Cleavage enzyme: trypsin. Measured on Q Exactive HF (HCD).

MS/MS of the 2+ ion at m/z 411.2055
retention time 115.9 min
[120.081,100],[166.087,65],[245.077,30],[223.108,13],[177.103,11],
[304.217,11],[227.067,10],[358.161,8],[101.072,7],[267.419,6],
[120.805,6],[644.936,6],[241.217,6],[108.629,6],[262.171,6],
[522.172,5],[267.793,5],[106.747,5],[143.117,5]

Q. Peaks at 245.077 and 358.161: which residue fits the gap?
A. The observed gap, 113.084, agrees with the residue mass of leucine or isoleucine (L/I), 113.084.

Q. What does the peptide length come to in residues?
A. 7 residues long.

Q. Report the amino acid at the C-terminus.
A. Phenylalanine [F].

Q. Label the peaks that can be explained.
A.
m/z 120.081: immonium F
m/z 166.087: y1
m/z 245.077: b2
m/z 223.108: y2
m/z 227.067: b2-H2O
m/z 358.161: b3
m/z 101.072: immonium Q

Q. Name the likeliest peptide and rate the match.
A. EDIIQGF
Confidence in the match: 95%
Alternative assignments: none

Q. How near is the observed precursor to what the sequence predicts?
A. The deviation from the calculated m/z of 411.2056 is -0.3 ppm.

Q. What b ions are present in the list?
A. b2 and b3.

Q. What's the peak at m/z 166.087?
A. m/z 166.087 corresponds to y1, i.e. the last residue (F), charge 1+.

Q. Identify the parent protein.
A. X-ray repair cross-complementing protein 5 (XRCC5, P13010), residues 308 to 314.